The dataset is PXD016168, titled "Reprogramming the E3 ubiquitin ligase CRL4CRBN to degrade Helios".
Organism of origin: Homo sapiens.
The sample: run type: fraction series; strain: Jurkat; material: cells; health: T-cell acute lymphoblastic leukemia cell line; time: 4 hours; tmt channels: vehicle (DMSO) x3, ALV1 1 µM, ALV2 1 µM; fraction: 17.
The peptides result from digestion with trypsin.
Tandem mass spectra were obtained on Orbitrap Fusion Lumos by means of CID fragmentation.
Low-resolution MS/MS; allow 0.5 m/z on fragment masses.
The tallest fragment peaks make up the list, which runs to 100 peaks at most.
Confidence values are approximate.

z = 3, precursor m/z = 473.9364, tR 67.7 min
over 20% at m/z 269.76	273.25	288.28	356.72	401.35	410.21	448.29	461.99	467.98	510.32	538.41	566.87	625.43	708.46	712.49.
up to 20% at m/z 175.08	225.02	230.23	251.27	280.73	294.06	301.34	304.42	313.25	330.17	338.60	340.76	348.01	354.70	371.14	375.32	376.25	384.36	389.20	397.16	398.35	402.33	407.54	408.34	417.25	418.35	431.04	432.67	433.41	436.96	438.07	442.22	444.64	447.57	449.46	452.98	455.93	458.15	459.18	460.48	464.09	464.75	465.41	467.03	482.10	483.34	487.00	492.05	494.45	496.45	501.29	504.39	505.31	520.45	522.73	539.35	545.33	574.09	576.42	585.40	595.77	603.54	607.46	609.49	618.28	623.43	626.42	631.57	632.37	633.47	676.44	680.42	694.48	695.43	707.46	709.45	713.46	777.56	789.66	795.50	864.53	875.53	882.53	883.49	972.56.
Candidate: [TMT6plex]-AFPYSSHLIR (firm, 99%)
Modified residues: a TMT 6/10/11-plex tag on the N-terminus
Formula: C64[13C]4H103N16[15N]O16
Precursor error: +0.0 ppm
Cleavages seen: 9 of 9
Protein match: Zinc finger protein 267 (ZNF267, Q14586)
Taxon: Homo sapiens
Residues the ladder does not order: none
Annotation:
mz,ion
448.29,b2
712.49,y6
467.98,precursor-H2O+++
401.35,y3
625.43,y5
708.46,b4
538.41,y4
510.32,b7++
356.72,y6++
269.76,y4++
273.25,a1
566.87,b8++
288.28,y2
882.53,b6
313.25,y5++
501.29,b7-H2O++
398.35,b5++
795.50,b5
623.43,b9++
487.00,y8++
449.46,b2 iso1
389.20,b5-H2O++
175.08,y1
713.46,y6 iso1
545.33,b3
301.34,b1
402.33,y3 iso1
384.36,y3-NH3
875.53,y7
709.45,b4 iso1
539.35,y4 iso1
883.49,b6 iso1
626.42,y5 iso1
972.56,y8